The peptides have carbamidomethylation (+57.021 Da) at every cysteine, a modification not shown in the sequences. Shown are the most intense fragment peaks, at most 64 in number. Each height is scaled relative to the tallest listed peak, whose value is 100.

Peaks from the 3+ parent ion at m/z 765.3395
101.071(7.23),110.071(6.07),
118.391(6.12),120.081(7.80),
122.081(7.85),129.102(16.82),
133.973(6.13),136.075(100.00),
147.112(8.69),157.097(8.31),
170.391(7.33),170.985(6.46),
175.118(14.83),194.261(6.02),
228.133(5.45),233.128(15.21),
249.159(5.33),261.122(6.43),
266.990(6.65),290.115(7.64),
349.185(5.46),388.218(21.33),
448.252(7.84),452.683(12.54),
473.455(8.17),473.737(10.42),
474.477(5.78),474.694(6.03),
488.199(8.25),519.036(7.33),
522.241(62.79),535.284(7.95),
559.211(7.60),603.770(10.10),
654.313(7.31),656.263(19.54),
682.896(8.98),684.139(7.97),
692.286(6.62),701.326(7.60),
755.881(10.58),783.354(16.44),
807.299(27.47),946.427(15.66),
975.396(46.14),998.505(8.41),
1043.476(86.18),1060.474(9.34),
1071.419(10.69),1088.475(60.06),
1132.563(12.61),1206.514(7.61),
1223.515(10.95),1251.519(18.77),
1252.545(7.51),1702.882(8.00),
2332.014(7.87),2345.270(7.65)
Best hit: [-17.0265]-QNGASNHDPALYPYEEHPGSK
Conf.: 99%
Also possible: none in contention
Mods: cyclisation to pyroglutamate on the N-terminus
Formula: C100H140N28O35
Theoretical neutral mass: 2293.0036 Da
Matched intensity: 69%
Measured neutral mass: 2292.997 Da
Order not shown by the fragments: Q1-H7, E16-H17, P18-S20
Assignments: Imm-Y at 136.08 | y9 at 1043.48 | y9^2 at 522.24 | b11 at 1088.48 | b10 at 975.40 | b8 at 807.30 | y4 at 388.22 | internal PYEEH at 656.26 | b12 at 1251.52 | y1-18 at 129.10 | y7 at 783.35 | y8 at 946.43 | internal YP-28 at 233.13 | b9^2 at 452.68 | y10^2 at 603.77 | a11 at 1060.47 | y1 at 147.11 | b10^2 at 488.20 | internal YEEH at 559.21 | y6 at 654.31 | Imm-Q at 101.07 | b7 at 692.29 | internal YP at 261.12 | Imm-H at 110.07

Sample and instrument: Organism of origin: Marchantia polymorpha. Recorded for this sample: run type: fraction series; material: thallus with rhizoids; pooled conditions: Tak-1, Tak-2, Mpfer-1, Mpmri-1; extract: strong cation exchange fractionation; fraction: SCX fraction 6. Digestion enzyme: trypsin. Precursors were fragmented using HCD; instrument: Q Exactive Plus.